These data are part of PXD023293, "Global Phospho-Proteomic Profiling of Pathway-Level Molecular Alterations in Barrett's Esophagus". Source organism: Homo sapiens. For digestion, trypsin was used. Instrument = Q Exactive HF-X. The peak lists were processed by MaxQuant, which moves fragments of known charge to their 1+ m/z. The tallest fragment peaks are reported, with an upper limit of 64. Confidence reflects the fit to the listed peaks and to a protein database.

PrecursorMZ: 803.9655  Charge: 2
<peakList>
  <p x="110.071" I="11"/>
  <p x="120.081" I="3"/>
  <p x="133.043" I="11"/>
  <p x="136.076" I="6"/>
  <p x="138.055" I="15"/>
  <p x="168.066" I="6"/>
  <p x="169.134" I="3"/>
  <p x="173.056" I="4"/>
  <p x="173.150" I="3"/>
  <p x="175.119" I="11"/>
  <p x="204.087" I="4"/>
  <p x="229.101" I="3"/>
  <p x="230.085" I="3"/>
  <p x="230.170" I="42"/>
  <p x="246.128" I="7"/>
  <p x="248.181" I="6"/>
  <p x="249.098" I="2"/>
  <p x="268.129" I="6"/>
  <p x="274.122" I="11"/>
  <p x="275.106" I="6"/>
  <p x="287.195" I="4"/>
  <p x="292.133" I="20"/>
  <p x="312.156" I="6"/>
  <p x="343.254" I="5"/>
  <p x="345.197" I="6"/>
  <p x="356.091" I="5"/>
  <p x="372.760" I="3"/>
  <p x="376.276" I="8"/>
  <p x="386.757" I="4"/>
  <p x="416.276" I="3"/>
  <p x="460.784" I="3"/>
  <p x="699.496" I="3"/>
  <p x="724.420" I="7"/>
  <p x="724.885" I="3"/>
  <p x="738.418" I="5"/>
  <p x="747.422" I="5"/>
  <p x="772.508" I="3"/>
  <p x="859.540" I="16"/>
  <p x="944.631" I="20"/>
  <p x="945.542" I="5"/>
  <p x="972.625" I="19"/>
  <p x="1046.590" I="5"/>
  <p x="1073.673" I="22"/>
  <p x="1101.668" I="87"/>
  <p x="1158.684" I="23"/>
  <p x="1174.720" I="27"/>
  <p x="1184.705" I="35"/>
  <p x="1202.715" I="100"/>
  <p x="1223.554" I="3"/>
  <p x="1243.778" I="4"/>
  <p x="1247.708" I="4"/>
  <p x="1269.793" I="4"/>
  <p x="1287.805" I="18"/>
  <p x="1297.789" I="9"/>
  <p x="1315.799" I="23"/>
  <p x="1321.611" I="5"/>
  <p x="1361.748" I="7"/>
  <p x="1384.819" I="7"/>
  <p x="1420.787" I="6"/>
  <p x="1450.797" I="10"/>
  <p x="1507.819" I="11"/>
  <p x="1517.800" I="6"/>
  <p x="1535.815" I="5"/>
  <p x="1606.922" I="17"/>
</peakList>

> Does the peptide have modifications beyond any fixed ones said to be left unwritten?
Yes, it has a TMT 6/10/11-plex tag on the N-terminus, a TMT 6/10/11-plex tag on K2 and carbamidomethylation on C9.

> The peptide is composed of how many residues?
10 amino acid residues.

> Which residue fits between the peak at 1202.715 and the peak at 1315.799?
The difference is 113.084, which corresponds to leucine or isoleucine (L/I), residue mass 113.084.

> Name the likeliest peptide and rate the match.
(+229.16)-GK(+229.16)QSLETIC(+57.02)L
Reliability: very high
Close rivals: none in contention

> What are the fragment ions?
292.133 [y2], 287.195 [b1], 772.508 [b3], 859.540 [b4], 972.625 [b5], 1101.668 [b6], 1202.715 [b7], 1315.799 [b8], 738.418 [b9(2+)], 274.122 [y2-H2O], 1184.705 [b7-H2O], 1297.789 [b8-H2O], 944.631 [a5], 1073.673 [a6], 1174.720 [a7], 1287.805 [a8], 1606.922 [precursor], 133.043 [C(cam) immonium], 230.170 [tag ion]

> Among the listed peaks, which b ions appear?
b1, b3, b4, b5, b6, b7, b8 and b9.

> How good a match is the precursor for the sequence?
The error is -0.1 ppm, given a calculated m/z of 803.9656.

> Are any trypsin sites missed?
Yes; the enzyme missed 1, after K2.

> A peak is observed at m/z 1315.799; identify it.
The signal at m/z 1315.799 corresponds to b8, namely the first 8 residues (GKQSLETI), charge 1+.